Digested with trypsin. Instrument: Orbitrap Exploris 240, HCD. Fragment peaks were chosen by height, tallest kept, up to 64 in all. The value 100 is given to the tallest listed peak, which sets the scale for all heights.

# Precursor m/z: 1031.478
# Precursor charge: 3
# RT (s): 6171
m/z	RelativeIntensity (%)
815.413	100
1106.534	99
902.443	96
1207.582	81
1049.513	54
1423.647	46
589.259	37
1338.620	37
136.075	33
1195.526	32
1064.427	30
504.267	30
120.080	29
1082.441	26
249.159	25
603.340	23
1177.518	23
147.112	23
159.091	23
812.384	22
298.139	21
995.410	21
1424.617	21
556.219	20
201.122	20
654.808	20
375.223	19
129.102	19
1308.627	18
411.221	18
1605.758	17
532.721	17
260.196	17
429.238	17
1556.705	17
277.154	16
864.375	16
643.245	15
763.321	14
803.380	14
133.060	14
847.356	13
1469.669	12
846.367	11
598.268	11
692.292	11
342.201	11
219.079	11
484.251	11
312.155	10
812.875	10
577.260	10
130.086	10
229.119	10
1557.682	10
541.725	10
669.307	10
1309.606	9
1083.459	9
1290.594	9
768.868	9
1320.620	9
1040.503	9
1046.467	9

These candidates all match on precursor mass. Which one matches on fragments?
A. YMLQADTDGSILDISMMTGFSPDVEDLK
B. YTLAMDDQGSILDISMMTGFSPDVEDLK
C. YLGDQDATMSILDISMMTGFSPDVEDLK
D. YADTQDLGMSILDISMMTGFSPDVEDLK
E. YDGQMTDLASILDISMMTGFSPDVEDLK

Candidate C, YLGDQDATMSILDISMMTGFSPDVEDLK.

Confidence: very strong
What each peak is:
mz,ion
147.11,y1
260.20,y2
375.22,y3
504.27,y4
603.34,y5
815.41,y7
902.44,y8
1049.51,y9
1106.53,y10
1207.58,y11
1338.62,y12
1469.67,y13
1556.71,y14
277.15,b2
577.26,b5
692.29,b6
763.32,b7
864.38,b8
995.41,b9
1082.44,b10
1195.53,b11
1308.63,b12
1423.65,b13
129.10,y1-H2O
130.09,y1-NH3
1320.62,y12-H2O
1040.50,y19-H2O 2+
846.37,b8-H2O
1064.43,b10-H2O
1177.52,b11-H2O
1290.59,b12-H2O
1605.76,b15-H2O
249.16,a2
201.12,internal SI
219.08,internal MS
229.12,internal LD
312.16,internal PDV
342.20,internal ILD
669.31,internal PDVEDL
120.08,imm. F
136.08,imm. Y